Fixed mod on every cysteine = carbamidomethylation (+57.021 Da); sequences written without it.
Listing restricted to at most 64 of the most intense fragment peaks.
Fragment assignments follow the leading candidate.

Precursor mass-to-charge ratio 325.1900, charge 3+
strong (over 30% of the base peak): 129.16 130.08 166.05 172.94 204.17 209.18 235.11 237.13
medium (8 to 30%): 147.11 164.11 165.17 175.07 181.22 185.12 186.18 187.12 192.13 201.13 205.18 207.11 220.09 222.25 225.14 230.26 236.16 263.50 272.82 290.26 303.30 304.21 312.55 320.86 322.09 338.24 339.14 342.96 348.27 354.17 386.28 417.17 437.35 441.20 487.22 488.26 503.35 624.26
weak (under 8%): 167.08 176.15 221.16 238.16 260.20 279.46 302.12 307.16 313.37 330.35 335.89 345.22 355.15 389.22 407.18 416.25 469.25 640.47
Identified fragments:
  147.11 y1
  204.17 y2
  303.30 y3
  416.25 y4
  503.35 y5
  640.47 y6
  320.86 y6^2
  237.13 b2
  129.16 y1-H2O
  186.18 y2-H2O
Candidate: VHPHSLVGK
Confidence: 0.99
Formula: C44H72N14O11
Calculated monoisotopic mass: 972.5505 Da
Error: -2.4 ppm
Explained intensity: 24%
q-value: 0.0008
Source protein: Transcription factor RelB (RELB, Q01201)
Taxon: Homo sapiens

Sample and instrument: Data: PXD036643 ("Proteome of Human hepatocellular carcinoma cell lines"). The sample was prepared from Homo sapiens. Digestion protease: trypsin. Instrument: Q Exactive HF, HCD. Expect fragment mass errors of up to 0.5 m/z.